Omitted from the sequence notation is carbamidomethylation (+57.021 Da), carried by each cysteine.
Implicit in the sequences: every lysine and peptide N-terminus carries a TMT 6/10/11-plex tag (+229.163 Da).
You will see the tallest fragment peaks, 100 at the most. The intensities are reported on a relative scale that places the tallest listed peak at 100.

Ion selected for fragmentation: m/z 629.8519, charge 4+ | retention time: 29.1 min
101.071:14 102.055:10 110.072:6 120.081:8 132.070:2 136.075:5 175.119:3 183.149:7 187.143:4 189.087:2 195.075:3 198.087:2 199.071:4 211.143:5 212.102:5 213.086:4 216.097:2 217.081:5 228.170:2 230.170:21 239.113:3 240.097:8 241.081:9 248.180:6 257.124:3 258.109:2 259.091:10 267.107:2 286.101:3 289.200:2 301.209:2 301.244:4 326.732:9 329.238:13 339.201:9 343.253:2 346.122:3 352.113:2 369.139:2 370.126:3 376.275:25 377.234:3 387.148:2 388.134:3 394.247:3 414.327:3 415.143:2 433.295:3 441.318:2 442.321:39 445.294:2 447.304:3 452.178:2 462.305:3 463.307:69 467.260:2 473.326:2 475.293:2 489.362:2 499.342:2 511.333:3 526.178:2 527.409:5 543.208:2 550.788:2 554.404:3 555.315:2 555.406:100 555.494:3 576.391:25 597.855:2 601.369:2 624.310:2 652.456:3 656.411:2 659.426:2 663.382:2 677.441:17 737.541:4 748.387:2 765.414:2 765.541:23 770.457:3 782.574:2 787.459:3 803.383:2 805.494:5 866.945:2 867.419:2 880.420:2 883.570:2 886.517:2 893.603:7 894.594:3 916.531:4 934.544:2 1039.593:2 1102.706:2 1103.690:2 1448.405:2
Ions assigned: y1 +K at 376.275; y2 +S at 463.307; y3 +L at 576.391; y4 +T at 677.441; y5 +Q at 805.494; y6 +E at 934.544; b1 +V at 329.238; b2 +L at 442.321; b3 +I at 555.406; b4 +P at 652.456; b5 +L at 765.541; b6 +Q at 893.603; y2-H2O at 445.294; y4-H2O at 659.426; y5-H2O^2+ at 394.247; y6-H2O at 916.531; y13-H2O^2+ at 867.419; a1 at 301.244; a2 at 414.327; a3 at 527.409; int(IP-CO) at 183.149; int(SE-CO) at 189.087; int(QS-H2O) at 198.087; int(SE-H2O) at 199.071; int(IP) at 211.143; int(QS) at 216.097; int(SE) at 217.081; int(EQ-H2O) at 240.097; int(EE-H2O) at 241.081; int(QQ) at 257.124; int(EQ) at 258.109; int(EE) at 259.091; int(PLQ) at 339.201; int(SEE) at 346.122; int(EEQ-H2O) at 369.139; int(EEE-H2O) at 370.126; int(EEQ) at 387.148; int(EEE) at 388.134; int(PLQQ) at 467.260; imm Q at 101.071; imm E at 102.055; whole tag at 230.170
Best candidate: VLIPLQQSSEEEEQTLSK (confidence 99%)
Modified residues: only the fixed ones
Calculated monoisotopic mass: 2515.3787 Da
Share of listed intensity explained: 75%
Protein: Nucleolar protein 11 (NOL11, A0A8V1AN63)
Precursor neutral mass: 2515.378 Da
Residues whose order the peaks leave open: Q7-E12

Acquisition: The material is from Gallus gallus. Experimental condition: strain: specific-pathogen-free chicken; material: bursa of Fabricius; fraction: 8. Proteins were subjected to digestion with trypsin. Fragmentation was carried out by HCD, with Q Exactive Plus as the instrument.